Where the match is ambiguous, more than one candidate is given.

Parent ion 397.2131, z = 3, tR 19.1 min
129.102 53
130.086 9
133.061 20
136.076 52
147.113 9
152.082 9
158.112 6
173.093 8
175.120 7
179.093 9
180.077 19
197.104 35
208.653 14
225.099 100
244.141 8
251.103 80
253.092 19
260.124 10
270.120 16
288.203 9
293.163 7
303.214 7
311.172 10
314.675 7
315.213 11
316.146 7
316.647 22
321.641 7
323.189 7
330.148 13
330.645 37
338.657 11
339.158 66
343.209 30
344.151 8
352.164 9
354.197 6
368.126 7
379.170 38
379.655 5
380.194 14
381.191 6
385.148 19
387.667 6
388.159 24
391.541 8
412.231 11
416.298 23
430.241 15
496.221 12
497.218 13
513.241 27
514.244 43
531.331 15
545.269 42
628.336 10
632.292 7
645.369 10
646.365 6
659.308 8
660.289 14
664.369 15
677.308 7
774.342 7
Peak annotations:
mz,ion
147.11,y1 +K
303.21,y2 +R
416.30,y3 +I
208.65,y3++
531.33,y4 +D
645.37,y5 +N
323.19,y5++
244.14,b2 +RS
343.21,b3 +V
430.24,b4 +S
545.27,b5 +D
659.31,b6 +N
774.34,b7 +D
129.10,y1-H2O
130.09,y1-NH3
314.68,y5-NH3++
412.23,b4-H2O
315.21,a3
391.54,precursor-NH3+++
Best match: RSVSDNDIRK
Assignment confidence: 0.99
Runners-up: -
Modifications: none | Share of listed intensity explained: 25% | Source protein: Transitional endoplasmic reticulum ATPase (VCP, P55072) | Protein positions: 745-754 | Measured neutral mass: 1188.617 Da | Order not shown by the fragments: R1-S2

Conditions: The biological source of the sample is Homo sapiens. Immunoprecipitates digested by SP3 on magnetic beads with trypsin, then SCX desalting. Label-free nanoLC on a C18 column with a 130 min gradient, run on an Orbitrap Exploris 480 with DDA and HCD fragmentation. The protein sample was treated with trypsin for digestion. Measured on Orbitrap Exploris 480 (HCD).